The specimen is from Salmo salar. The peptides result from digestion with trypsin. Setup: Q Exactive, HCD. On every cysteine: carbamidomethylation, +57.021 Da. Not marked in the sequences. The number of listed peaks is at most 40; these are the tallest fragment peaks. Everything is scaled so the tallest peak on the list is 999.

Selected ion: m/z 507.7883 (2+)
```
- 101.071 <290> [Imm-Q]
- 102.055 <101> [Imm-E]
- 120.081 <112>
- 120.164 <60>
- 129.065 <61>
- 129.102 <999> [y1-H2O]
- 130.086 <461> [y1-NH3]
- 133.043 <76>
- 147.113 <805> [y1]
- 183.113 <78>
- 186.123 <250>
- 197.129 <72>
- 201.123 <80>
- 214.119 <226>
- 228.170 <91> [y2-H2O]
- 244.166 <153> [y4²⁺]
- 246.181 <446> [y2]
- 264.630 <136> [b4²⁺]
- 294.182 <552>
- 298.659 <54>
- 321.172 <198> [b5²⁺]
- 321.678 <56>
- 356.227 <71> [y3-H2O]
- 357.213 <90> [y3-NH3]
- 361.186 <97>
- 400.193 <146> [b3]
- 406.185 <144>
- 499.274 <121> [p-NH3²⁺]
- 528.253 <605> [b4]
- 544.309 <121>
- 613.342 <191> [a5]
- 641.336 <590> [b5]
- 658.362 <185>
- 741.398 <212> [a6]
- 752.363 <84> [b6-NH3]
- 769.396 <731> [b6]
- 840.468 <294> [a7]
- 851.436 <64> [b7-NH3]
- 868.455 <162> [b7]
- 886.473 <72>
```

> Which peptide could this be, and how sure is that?
RNEQLQVK
Match confidence: secure
Other candidates: none

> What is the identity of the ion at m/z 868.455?
The peak at m/z 868.455 is the ion b7, which here means the first 7 residues (RNEQLQV), charge 1+.

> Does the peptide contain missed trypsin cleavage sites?
missed=1; after R1.

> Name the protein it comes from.
Complement C4-B (LOC106581002, A0A1S3NRS7), residues 840 to 847.